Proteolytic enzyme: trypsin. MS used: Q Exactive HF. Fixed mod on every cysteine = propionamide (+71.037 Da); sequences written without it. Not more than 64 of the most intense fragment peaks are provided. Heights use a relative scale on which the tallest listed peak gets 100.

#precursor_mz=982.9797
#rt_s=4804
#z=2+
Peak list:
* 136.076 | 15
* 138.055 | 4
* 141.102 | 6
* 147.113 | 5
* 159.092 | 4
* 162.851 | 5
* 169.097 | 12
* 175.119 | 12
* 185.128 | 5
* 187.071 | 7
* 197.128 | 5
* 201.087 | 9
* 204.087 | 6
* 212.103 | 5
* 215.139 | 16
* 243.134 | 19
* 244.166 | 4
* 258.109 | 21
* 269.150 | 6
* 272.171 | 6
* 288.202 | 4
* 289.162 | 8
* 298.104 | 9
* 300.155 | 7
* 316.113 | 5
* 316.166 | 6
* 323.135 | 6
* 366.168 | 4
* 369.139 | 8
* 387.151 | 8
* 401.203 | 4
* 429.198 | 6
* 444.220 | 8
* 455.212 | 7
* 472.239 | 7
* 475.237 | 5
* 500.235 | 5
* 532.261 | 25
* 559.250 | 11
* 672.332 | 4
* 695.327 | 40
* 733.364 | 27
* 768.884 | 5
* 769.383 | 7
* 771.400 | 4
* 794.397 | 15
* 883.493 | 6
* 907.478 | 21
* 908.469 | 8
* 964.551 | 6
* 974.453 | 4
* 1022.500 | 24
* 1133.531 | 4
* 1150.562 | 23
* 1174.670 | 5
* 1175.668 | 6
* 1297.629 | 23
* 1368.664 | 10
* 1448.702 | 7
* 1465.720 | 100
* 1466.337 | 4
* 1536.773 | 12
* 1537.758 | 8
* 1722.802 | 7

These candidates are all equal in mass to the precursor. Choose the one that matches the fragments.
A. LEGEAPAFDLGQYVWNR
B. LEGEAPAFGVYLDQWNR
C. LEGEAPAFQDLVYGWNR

Option C. Matching the b and y ions to the spectrum gives 15 for A, 15 for B and 20 for C.

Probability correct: 99%
Marked peaks: {"175.119": "y1", "289.162": "y2", "475.237": "y3", "532.261": "y4", "695.327": "y5", "794.397": "y6", "907.478": "y7", "1022.500": "y8", "1150.562": "y9", "1297.629": "y10", "1368.664": "y11", "1465.720": "y12", "733.364": "y12^2+", "1536.773": "y13", "768.884": "y13^2+", "1722.802": "y15", "243.134": "b2", "300.155": "b3", "429.198": "b4", "500.235": "b5", "1133.531": "y9-NH3", "1448.702": "y12-NH3", "215.139": "a2", "401.203": "a4", "472.239": "a5", "974.453": "precursor-NH3^2+", "141.102": "int(AP-CO)", "169.097": "int(AP)", "187.071": "int(EG)", "201.087": "int(EA)", "258.109": "int(GEA)", "298.104": "int(EGE-H2O)", "316.113": "int(EGE)", "316.166": "int(PAF)", "387.151": "int(EGEA)", "559.250": "int(PAFQD)", "672.332": "int(PAFQDL)", "136.076": "Imm-Y", "159.092": "Imm-W", "769.383": "y13^2+ isotope"}